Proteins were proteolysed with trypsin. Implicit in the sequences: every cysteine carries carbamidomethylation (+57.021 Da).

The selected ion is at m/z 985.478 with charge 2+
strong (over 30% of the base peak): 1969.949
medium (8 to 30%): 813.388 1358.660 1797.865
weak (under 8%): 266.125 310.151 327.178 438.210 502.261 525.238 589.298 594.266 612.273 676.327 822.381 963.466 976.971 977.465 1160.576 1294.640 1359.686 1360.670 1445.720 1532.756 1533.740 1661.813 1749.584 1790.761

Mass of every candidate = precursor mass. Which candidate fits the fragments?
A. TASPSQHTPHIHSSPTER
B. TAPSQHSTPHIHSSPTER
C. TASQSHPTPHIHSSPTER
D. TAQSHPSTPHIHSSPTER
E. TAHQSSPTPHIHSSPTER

E, i.e. TAHQSSPTPHIHSSPTER. Matched b and y ion counts: 7 for A, 7 for B, 9 for C, 9 for D and 14 for E.

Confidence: confident
Fragment annotation: [(1969.949, "p"), (1797.865, "y16"), (813.388, "y7"), (1358.660, "y12"), (1160.576, "y10"), (438.210, "b4"), (612.273, "b6"), (1445.720, "y13"), (676.327, "y6"), (1532.756, "y14"), (977.465, "p-NH3 2+ isotope"), (310.151, "b3"), (589.298, "y5"), (1294.640, "b12"), (502.261, "y4"), (594.266, "b6-H2O"), (976.971, "p-NH3 2+"), (525.238, "b5"), (822.381, "y15-NH3 2+")]